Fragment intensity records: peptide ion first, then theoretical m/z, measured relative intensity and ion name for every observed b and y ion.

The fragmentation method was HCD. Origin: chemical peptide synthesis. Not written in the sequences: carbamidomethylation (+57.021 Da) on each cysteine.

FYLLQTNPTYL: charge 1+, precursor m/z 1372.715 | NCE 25
311.139;23 b2,
424.223;55 b3,
493.266;100 y4,
537.307;38 b4,
607.309;55 y5,
665.366;56 b5,
708.356;30 y6,
766.413;49 b6,
836.415;38 y7,
880.456;93 b7,
949.499;30 y8,
977.509;15 b8,
1062.583;12 y9,
1078.557;21 b9,
1241.620;45 b10

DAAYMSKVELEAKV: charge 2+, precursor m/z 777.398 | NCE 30
118.086;1 y1,
187.071;58 b2,
246.181;52 y2,
258.108;100 b3,
317.218;40 y3,
421.172;44 b4,
446.261;14 y4,
498.229;1 b9++,
501.795;4 y9++,
552.212;13 b5,
554.771;1 b10++,
559.345;12 y5,
567.315;7 y10++,
619.292;2 b11++,
639.244;7 b6,
648.847;23 y11++,
654.811;1 b12++,
684.366;23 y12++,
688.388;17 y6,
718.858;2 b13++,
719.884;10 y13++,
767.339;4 b7,
787.456;14 y7,
866.408;16 b8,
915.551;12 y8,
995.450;17 b9,
1002.583;41 y9,
1108.534;10 b10,
1133.623;31 y10,
1237.577;11 b11,
1296.687;12 y11,
1308.614;14 b12,
1367.724;2 y12

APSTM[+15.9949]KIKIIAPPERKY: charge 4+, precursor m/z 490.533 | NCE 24
169.097;21 b2,
182.081;100 y1,
233.642;14 y3++,
256.129;3 b3,
310.176;2 y2,
373.199;1 b7++,
390.902;2 b11+++,
395.216;70 y6++,
405.580;2 y10+++,
423.253;8 b12+++,
430.735;15 y7++,
437.247;9 b8++,
443.275;3 y11+++,
466.277;4 y3,
487.277;14 y8++,
493.789;55 b9++,
534.985;3 y13+++,
543.819;9 y9++,
550.331;12 b10++,
568.667;9 y14+++,
585.849;23 b11++,
595.320;7 y4,
597.678;80 y15+++,
607.866;7 y10++,
630.029;30 y16+++,
692.373;23 y5,
745.391;2 b7,
747.423;3 b14++,
789.425;26 y6,
860.462;6 y7,
973.547;3 y8,
986.570;3 b9

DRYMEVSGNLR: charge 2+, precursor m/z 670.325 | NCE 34
175.119;46 y1,
272.135;10 b2,
288.203;3 y2,
402.246;2 y3,
435.199;2 b3,
441.195;1 b7++,
453.229;1 y8++,
459.267;4 y4,
546.299;14 y5,
566.239;3 b4,
612.811;100 y10++,
645.368;17 y6,
695.282;10 b5,
774.410;13 y7,
794.350;5 b6,
881.382;3 b7,
905.451;10 y8,
938.404;4 b8,
1052.447;8 b9,
1068.514;12 y9,
1165.531;2 b10

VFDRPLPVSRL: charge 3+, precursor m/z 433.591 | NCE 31
132.102;2 y1,
247.144;3 b2,
259.640;4 b4++,
286.182;10 y5++,
288.203;1 y2,
308.166;4 b5++,
364.708;1 b6++,
375.235;13 y3,
469.301;32 y8++,
474.303;18 y4,
518.272;11 b4,
526.814;44 y9++,
571.356;51 y5,
600.348;100 y10++,
615.325;3 b5,
684.440;3 y6,
728.409;11 b6,
781.493;25 y7,
825.462;3 b7